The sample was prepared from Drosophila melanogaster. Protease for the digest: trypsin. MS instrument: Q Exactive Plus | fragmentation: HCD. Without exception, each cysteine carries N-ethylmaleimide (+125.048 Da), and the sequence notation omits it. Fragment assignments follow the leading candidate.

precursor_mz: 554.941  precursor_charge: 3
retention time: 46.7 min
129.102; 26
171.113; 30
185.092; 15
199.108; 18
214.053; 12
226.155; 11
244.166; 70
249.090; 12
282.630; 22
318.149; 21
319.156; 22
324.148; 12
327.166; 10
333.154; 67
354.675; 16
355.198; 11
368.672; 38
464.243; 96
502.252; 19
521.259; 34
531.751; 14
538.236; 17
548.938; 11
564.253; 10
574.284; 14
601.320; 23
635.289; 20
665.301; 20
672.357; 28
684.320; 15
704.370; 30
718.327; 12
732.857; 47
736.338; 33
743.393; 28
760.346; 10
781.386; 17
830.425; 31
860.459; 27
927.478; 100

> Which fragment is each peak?
y2 +PK (244.17), y4 +EE (502.25), y5 +V (601.32), y6 +A (672.36), y7 +A (743.39), y8 +S (830.43), y9 +P (927.48), y9 2+ (464.24), y14 2+ (732.86), y15 2+ +P (781.39), y15 3+ (521.26), b2 +TP (199.11), b6 (665.30), b6 2+ (333.15), b7 +A (736.34), b7 2+ (368.67), b11 2+ (531.75), y1-H2O (129.10), y2-H2O (226.16), y3-H2O (355.20), b6-H2O 2+ (324.15), b7-H2O (718.33), a2 (171.11), precursor-H2O 3+ (548.94), PS internal (185.09), APSA internal (327.17), PSQNH internal (564.25), PSQNHA internal (635.29)

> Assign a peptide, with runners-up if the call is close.
TPSQNHAPSAAVEEPK (99%)